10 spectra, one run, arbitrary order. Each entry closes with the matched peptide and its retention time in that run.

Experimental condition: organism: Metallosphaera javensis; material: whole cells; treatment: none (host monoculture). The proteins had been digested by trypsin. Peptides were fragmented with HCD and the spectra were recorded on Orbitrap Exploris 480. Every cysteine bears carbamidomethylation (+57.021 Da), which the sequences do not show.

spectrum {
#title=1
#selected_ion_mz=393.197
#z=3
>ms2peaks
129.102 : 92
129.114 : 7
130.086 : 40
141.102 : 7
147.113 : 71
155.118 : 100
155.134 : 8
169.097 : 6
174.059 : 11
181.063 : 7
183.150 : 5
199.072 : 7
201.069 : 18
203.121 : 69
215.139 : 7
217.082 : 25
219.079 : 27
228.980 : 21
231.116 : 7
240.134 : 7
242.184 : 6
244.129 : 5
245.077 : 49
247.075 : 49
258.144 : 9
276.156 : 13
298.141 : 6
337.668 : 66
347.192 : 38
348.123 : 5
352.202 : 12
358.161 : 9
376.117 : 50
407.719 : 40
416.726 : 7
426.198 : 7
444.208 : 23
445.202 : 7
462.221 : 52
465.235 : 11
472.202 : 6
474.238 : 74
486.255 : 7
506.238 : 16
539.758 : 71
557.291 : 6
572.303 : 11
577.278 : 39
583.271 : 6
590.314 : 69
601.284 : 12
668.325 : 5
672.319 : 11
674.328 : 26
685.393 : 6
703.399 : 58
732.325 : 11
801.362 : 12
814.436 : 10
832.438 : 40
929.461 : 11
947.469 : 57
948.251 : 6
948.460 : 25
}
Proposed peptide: VMDEIKDAEK
Confidence: 99%
Matched peaks:
y1-H2O	129.102
y8^2+	474.238
y9^2+	539.758
y1	147.113
y5	590.314
a2	203.121
y6	703.399
y8	947.469
y4	462.221
int MDE	376.117
int MD	247.075
int DE	245.077
y7	832.438
y1-NH3	130.086
y7-H2O^2+	407.719
y3	347.192
int MD-CO	219.079
int DE-CO	217.082
y4-H2O	444.208
y2	276.156
y6^2+	352.202
y8-H2O	929.461
y5-H2O	572.303
y8-H2O^2+	465.235
y7-H2O	814.436
y2-H2O	258.144
int DEI	358.161
b2	231.116
y7^2+	416.726
int DEIK	486.255
y6-H2O	685.393
int IK	242.184
int KD	244.129
RT (min): 23.3

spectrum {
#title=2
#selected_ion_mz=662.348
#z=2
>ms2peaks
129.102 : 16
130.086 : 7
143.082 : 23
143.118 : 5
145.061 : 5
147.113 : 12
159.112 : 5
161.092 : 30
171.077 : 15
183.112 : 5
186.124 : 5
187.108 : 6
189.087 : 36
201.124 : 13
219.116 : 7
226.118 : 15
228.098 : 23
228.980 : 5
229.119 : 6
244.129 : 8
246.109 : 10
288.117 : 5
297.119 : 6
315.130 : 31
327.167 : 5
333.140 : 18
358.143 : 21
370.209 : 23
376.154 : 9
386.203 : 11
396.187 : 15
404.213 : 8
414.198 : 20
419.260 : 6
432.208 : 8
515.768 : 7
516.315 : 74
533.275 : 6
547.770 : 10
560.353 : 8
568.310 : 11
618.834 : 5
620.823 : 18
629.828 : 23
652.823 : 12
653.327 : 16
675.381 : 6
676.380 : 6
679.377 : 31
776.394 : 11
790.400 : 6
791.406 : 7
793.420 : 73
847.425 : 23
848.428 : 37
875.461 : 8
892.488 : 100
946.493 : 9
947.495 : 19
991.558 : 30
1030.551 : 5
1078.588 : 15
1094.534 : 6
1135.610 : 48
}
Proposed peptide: STGSVVNYPSGKK
Confidence: 99%
Matched peaks:
y8	892.488
y5	516.315
y7	793.420
y11	1135.610
b2	189.087
b4-H2O	315.130
y6	679.377
a2	161.092
y9	991.558
int PSGK	370.209
b3-H2O	228.098
b5-H2O	414.198
b4	333.140
y1-H2O	129.102
y10	1078.588
int GSV-H2O	226.118
b2-H2O	171.077
y1	147.113
y11^2+	568.310
y7-NH3	776.394
b3	246.109
a5	404.213
b5	432.208
y8-NH3	875.461
int GSV	244.129
y1-NH3	130.086
y4	419.260
int SV	187.108
int SV-CO	159.112
y12^2+	618.834
int GK	186.124
int GS	145.061
Another precursor seems to contribute: EVM(ox)VGDDTGRVK, charge 2, m/z 661.32; its peaks: b2 229.119, b3 376.154, y5 560.353, y6 675.381, y7 790.400, y8 847.425, y9 946.493
RT (min): 20.0

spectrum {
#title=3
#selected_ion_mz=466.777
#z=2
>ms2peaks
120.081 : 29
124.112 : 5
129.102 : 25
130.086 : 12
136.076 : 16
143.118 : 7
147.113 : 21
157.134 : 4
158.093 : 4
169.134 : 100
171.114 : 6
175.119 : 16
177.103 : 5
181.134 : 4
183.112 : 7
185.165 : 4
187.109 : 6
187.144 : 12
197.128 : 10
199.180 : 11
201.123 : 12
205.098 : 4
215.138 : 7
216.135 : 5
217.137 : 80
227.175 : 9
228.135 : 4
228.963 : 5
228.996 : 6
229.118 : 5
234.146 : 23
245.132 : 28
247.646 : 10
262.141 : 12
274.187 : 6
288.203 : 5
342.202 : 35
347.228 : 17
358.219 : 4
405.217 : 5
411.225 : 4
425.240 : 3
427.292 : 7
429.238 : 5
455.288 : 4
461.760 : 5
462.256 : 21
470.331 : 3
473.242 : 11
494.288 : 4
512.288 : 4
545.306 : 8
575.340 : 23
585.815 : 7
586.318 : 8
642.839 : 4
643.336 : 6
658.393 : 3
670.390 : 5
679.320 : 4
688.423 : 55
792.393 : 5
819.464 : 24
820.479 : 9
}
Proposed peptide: LMLLDISK
Confidence: 99%
Matched peaks:
a2	217.137
y6	688.423
int LLD	342.202
b2	245.132
y1-H2O	129.102
y7	819.464
y2	234.146
y5	575.340
y1	147.113
y4	462.256
y3	347.228
y1-NH3	130.086
int MLLD	473.242
y2-H2O	216.135
int LLDI	455.288
b3	358.219
RT (min): 56.0

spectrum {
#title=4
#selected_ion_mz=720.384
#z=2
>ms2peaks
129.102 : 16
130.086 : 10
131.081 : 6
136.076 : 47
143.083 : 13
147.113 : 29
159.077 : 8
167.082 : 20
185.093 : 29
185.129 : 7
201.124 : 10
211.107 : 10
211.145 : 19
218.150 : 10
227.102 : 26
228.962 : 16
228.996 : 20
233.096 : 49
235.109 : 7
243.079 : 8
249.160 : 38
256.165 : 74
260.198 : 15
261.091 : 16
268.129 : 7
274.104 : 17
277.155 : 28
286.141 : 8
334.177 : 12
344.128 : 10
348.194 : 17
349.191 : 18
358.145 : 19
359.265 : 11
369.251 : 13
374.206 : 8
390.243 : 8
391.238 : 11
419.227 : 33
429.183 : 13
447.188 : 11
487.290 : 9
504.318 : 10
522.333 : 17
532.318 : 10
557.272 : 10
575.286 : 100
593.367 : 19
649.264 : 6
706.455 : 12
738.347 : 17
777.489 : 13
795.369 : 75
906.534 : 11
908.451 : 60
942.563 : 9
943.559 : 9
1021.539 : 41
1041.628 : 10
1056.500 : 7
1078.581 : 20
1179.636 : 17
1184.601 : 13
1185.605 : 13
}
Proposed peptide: AALYLLGYPEMAK
Confidence: 99%
Matched peaks:
y5	575.286
y7	795.369
b3	256.165
y8	908.451
imm(Y)	136.076
y9	1021.539
int LY-CO	249.160
b4	419.227
y1	147.113
int LY	277.155
int PE	227.102
int PEM	358.145
y3	349.191
int ALY	348.194
y6	738.347
y1-H2O	129.102
y10 isotope	1185.605
int PEMA	429.183
y10	1184.601
b2	143.083
int LGY	334.177
int GYPE	447.188
y1-NH3	130.086
y5-H2O	557.272
y2-NH3	201.124
y2	218.150
b5	532.318
a5	504.318
int AL	185.129
Another precursor seems to contribute: EMTGDEALAYVLK, charge 2, m/z 720.36; its peaks: y2 260.198, b2 261.091, y3 359.265, y5 593.367, y7 777.489, y8 906.534, y10 1078.581
RT (min): 63.3

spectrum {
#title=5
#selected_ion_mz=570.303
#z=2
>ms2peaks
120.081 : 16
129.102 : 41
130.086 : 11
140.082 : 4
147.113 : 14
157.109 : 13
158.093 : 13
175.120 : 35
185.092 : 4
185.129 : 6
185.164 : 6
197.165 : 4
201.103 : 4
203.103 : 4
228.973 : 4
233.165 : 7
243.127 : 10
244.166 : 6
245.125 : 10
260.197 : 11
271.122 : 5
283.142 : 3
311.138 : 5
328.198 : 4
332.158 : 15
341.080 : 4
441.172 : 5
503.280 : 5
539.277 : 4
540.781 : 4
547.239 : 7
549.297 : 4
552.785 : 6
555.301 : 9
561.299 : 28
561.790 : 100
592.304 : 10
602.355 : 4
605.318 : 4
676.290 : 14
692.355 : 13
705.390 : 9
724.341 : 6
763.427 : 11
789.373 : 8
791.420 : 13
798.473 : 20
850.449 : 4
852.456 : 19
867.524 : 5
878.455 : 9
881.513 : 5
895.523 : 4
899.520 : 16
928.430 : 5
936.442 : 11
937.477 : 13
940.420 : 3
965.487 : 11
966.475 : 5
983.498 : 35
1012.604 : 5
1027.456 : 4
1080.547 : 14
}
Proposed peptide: RMFLGSVSSR
Confidence: 99%
Matched peaks:
p-NH3^2+	561.790
y1	175.120
y9	983.498
p-H2O^2+	561.299
y8	852.456
imm(F)	120.081
y3-NH3	332.158
y1-H2O	157.109
b6	692.355
y1-NH3	158.093
b7	791.420
b9	965.487
a7	763.427
y6	592.304
y2-NH3	245.125
b8	878.455
y7	705.390
b2-NH3	271.122
y9-NH3	966.475
b5	605.318
RT (min): 28.0

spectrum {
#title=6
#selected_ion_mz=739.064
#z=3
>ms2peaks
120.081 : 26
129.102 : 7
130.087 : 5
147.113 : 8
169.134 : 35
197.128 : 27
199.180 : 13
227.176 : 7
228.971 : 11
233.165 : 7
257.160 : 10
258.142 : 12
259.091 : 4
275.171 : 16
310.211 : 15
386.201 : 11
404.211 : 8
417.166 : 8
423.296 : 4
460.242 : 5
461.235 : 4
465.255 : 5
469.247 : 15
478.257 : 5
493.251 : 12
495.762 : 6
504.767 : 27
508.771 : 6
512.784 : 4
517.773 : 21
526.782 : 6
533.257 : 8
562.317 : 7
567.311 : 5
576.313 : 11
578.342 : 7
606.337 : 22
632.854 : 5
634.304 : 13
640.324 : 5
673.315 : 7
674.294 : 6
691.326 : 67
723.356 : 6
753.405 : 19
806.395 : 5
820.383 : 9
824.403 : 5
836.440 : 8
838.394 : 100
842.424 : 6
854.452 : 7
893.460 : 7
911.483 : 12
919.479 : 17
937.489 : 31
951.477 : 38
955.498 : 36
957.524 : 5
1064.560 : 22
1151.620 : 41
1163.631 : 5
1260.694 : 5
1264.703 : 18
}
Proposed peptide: IGANHLFTTPVLIFGTEEQK
Confidence: 99%
Matched peaks:
y7	838.394
y6	691.326
b11	1151.620
y8	951.477
b9	955.498
int PV-CO	169.134
b9-H2O	937.489
int PV	197.128
imm(F)	120.081
y9	1064.560
b6	606.337
b10-H2O^2+	517.773
b7	753.405
b12	1264.703
y2	275.171
int PVL	310.211
b9-H2O^2+	469.247
y5	634.304
int LI-CO	199.180
b5	493.251
y2-NH3	258.142
b11^2+	576.313
y3-H2O	386.201
y2-H2O	257.160
y7-H2O	820.383
y3	404.211
y4	533.257
y1	147.113
b8-H2O	836.440
y1-H2O	129.102
b8	854.452
y6-H2O	673.315
int LI	227.176
a6	578.342
b10^2+	526.782
y6-NH3	674.294
b9^2+	478.257
y10	1163.631
y11	1260.694
y1-NH3	130.087
a5	465.255
b12^2+	632.854
b11-H2O^2+	567.311
int PVLI	423.296
int EE	259.091
RT (min): 64.8

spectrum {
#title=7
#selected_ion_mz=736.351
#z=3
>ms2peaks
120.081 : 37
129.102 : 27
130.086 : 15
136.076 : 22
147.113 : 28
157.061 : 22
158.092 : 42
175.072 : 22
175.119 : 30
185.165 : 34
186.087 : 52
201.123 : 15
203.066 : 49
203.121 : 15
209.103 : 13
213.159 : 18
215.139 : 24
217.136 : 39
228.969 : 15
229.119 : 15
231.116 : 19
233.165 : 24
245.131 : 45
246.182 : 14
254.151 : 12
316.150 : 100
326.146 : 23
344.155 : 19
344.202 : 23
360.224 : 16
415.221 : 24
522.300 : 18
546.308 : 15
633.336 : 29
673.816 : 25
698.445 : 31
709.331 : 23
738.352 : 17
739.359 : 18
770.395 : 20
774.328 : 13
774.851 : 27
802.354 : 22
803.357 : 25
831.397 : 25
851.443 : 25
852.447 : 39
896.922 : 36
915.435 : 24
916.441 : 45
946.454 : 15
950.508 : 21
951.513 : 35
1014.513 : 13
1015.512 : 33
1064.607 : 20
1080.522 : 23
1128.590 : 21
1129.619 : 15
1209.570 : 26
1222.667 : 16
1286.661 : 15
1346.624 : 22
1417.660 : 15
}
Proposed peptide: SDLVMLMAHEYFHSWNVK
Confidence: 99%
Matched peaks:
b3	316.150
b2	203.066
imm(F)	120.081
y14^2+	896.922
y5	633.336
y1	147.113
y12^2+	774.851
y1-H2O	129.102
y9	1209.570
y13^2+	831.397
y10^2+	673.816
b4	415.221
y8	1080.522
y11^2+	709.331
int LVM	344.202
a2	175.072
y10	1346.624
imm(Y)	136.076
y6	770.395
y3	360.224
y15^2+	946.454
y4	546.308
y11	1417.660
y1-NH3	130.086
y2	246.182
RT (min): 67.8

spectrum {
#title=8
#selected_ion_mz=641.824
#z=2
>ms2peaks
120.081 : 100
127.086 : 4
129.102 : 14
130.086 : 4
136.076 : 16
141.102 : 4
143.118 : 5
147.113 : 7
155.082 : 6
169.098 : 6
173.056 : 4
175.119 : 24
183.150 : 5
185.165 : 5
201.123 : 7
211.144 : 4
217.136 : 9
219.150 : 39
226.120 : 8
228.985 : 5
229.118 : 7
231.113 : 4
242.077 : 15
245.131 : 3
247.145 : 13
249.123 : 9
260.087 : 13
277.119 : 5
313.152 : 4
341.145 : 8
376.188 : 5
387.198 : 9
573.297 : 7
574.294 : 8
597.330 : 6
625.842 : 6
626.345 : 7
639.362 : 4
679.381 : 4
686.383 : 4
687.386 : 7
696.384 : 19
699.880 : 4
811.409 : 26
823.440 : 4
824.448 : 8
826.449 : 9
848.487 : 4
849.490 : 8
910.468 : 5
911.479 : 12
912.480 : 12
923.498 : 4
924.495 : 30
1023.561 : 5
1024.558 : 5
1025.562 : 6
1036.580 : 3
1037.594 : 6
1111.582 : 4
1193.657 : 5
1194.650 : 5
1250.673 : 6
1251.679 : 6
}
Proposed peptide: DGSVIDGGFFIR
Confidence: 99%
Matched peaks:
imm(F)	120.081
y8	924.495
y7	811.409
y1	175.119
y6	696.384
b3-H2O	242.077
b3	260.087
b4-H2O	341.145
y9 2nd isotope	1025.562
y9 isotope	1024.558
y9	1023.561
y5	639.362
b2	173.056
RT (min): 67.6

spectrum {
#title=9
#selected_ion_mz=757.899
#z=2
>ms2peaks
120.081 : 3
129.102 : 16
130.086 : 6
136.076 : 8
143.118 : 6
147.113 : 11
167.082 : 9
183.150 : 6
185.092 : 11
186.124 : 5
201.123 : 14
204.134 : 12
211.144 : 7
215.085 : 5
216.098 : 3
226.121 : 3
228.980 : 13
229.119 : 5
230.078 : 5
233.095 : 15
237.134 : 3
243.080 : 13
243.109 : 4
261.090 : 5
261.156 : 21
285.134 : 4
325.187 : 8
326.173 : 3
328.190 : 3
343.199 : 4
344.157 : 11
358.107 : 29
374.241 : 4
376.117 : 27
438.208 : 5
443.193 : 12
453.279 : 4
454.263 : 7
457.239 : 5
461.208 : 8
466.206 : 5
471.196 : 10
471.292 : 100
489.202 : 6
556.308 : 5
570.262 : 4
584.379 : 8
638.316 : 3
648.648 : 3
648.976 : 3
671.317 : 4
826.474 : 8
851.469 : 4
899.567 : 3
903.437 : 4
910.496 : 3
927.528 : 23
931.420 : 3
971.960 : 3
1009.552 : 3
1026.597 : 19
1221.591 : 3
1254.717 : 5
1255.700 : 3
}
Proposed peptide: EMDIVTNQIPLNK
Confidence: 99%
Matched peaks:
y4	471.292
b3-H2O	358.107
b3	376.117
y8	927.528
y2	261.156
y9	1026.597
y1-H2O	129.102
a2	233.095
int VT	201.123
b2-H2O	243.080
int TNQ	344.157
y1	147.113
b4-H2O	471.196
int PLN	325.187
y7	826.474
a4	461.208
y5	584.379
int IP	211.144
y4-NH3	454.263
y1-NH3	130.086
int IP-CO	183.150
b4	489.202
int DI	229.119
y11	1254.717
b2	261.090
int TNQI	457.239
y3	374.241
int NQ	243.109
b5-H2O	570.262
y4-H2O	453.279
b8	931.420
y8-NH3	910.496
int TN	216.098
RT (min): 53.0

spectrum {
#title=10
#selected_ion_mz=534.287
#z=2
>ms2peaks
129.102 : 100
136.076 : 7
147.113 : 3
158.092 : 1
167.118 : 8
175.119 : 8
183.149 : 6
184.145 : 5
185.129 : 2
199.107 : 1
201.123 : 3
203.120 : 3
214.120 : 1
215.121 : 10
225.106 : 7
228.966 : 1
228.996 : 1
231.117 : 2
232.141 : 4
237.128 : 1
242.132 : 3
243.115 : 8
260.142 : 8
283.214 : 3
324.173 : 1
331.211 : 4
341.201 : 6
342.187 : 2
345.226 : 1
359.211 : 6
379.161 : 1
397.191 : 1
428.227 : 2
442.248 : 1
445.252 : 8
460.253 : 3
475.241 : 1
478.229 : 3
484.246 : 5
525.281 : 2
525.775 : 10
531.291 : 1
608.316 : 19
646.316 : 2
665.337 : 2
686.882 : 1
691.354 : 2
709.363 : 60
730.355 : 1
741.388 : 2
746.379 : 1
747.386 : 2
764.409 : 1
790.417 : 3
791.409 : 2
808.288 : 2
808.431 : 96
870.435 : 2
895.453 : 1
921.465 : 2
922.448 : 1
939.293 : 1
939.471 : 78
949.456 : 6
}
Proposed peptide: KMVTYNVGR
Confidence: 99%
Matched peaks:
y7	808.431
y8	939.471
y6	709.363
y5	608.316
p-NH3^2+	525.775
y1	175.119
b2	260.142
y4	445.252
b2-NH3	243.115
imm(Y)	136.076
b3	359.211
b3-H2O	341.201
y2	232.141
y3	331.211
b2-H2O	242.132
int MV-CO	203.120
int VT	201.123
y7-H2O	790.417
int VTYN	478.229
b3-NH3	342.187
y8-H2O	921.465
y4-NH3	428.227
p-H2O^2+	525.281
y7-NH3	791.409
y6-H2O	691.354
int MV	231.117
y8-NH3	922.448
int TYN	379.161
b4-H2O	442.248
int NV	214.120
y1-NH3	158.092
RT (min): 22.0